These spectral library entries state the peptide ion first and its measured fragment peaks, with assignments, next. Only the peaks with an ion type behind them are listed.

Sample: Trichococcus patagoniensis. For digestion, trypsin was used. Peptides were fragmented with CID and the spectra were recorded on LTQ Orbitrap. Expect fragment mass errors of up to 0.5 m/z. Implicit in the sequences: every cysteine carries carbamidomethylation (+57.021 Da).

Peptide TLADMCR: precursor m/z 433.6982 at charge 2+
	187.15 [29] a2
	214.94 [22] b2
	285.91 [5] b3
	400.98 [2] b4
	424.72 [7] prec-H2O(2+)
	466.17 [5] y3
	581.09 [11] y4
	652.18 [100] y5
Estimated confidence: confident

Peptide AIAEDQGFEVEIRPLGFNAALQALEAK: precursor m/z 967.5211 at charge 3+
	460.30 [20] y4
	668.25 [15] b7-NH3
	729.81 [26] b13(2+)
	778.31 [48] b14(2+)
	799.87 [60] y15(2+)
	834.91 [34] b15(2+)
	856.69 [67] y16(2+)
	914.57 [13] y9
	921.16 [61] y17(2+)
	943.94 [35] y26(3+)
	1035.30 [54] y19(2+)
	1108.92 [53] y20(2+)
	1121.84 [23] b21(2+)
	1136.94 [100] y21(2+)
	1176.65 [20] b22-H2O(2+)
	1185.81 [17] b22(2+)
	1189.62 [24] b11
	1201.17 [63] y22(2+)
	1258.58 [39] y23(2+)
	1323.18 [52] y24(2+)
	1358.67 [44] y25(2+)
Estimated confidence: fairly confident